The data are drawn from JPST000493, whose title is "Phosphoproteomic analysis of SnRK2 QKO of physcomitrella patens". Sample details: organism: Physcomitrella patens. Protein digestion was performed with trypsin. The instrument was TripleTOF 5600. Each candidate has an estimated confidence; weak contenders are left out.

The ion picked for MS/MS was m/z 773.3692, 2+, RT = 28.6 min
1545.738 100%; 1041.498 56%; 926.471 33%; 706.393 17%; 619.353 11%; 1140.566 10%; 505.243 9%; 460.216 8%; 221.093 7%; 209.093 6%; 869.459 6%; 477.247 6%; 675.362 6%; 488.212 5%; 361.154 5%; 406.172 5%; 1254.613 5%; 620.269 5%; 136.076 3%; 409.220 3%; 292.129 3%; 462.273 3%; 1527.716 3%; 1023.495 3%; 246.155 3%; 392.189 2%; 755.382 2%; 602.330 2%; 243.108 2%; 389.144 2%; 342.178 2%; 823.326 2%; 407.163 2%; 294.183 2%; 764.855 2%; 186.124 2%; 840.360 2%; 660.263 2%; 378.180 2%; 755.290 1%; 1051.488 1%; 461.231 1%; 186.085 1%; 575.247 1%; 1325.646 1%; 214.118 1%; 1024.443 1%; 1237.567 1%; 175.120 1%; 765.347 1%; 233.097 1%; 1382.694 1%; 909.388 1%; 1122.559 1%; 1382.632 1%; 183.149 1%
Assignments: y1 at 175.120, y2 at 246.155, y3 at 409.220, y5 at 619.353, y6 at 706.393, y7 at 869.459, y8 at 926.471, y9 at 1041.498, y10 at 1140.566, y11 at 1254.613, y12 at 1325.646, y13 at 1382.694, b2 at 221.093, b3 at 292.129, b4 at 406.172, b5 at 505.243, b6 at 620.269, b8 at 840.360, b10 at 1024.443, y3-NH3 at 392.189, y5-NH3 at 602.330, y9-H2O at 1023.495, y10-H2O at 1122.559, y11-NH3 at 1237.567, b4-NH3 at 389.144, b5-NH3 at 488.212, b7-NH3 at 660.263, b8-NH3 at 823.326, b9-H2O at 909.388, a4 at 378.180, a5 at 477.247, p-NH3^2 at 764.855, p at 1545.738, internal NV-CO at 186.124, internal NV at 214.118, internal GAN at 243.108, internal GANV at 342.178, immonium Y at 136.076
Interpretation: YGANVDGYSPIYAR
Confidence in the match: very strong
Mods: none | Mass error: -1.4 ppm | Explained intensity: 87% | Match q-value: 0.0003 | Observed mass: 1544.724 Da | Residues whose order the peaks leave open: none